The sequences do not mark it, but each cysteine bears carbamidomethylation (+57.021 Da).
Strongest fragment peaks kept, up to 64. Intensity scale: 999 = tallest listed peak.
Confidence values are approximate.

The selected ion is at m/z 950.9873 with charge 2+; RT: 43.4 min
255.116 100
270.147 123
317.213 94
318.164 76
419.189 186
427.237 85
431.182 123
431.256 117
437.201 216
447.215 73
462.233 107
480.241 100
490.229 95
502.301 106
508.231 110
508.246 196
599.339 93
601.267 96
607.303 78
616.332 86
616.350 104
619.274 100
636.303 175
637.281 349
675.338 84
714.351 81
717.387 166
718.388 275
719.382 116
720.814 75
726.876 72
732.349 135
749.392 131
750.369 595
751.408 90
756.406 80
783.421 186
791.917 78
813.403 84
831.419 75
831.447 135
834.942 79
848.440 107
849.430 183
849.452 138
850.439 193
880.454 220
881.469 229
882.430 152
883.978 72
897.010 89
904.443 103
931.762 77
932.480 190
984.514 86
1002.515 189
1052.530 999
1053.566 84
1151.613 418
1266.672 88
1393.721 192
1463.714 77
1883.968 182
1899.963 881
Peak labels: 317.21: y3 +LGK, 431.26: y4 +N, 502.30: y5 +A, 616.35: y6 +N, 717.39: y7 +T, 880.45: y8 +Y, 1052.53: y10 +TA, 1151.61: y11 +V, 1393.72: y13 +Q(deam)L, 783.42: y15²⁺ +TA, 437.20: b4, 508.25: b5 +A, 637.28: b6 +Q(deam), 750.37: b7 +L, 849.43: b8 +V, 419.19: b4-H2O, 490.23: b5-H2O, 619.27: b6-H2O, 732.35: b7-H2O, 831.42: b8-H2O, 932.48: b9-H2O, 480.24: a5, 850.44: b8+i
Assignment: AYTTAQ(deam)LVTAYTNANLGK
Conf.: fairly confident
Mods: deamidation on Q6 | Molecular formula: C84H133N21O29 | Theoretical neutral mass: 1899.9578 Da | Explained intensity: 50% | Bonds covered: 12 of 17 | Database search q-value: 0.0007 | Observed mass: 1899.960 Da

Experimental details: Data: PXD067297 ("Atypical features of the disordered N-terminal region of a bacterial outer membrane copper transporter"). The sample under study is from Caulobacter vibrioides NA1000. Recorded for this sample: strain: NA1000; medium: PYE. Digestion enzyme: trypsin. Instrument = timsTOF Pro.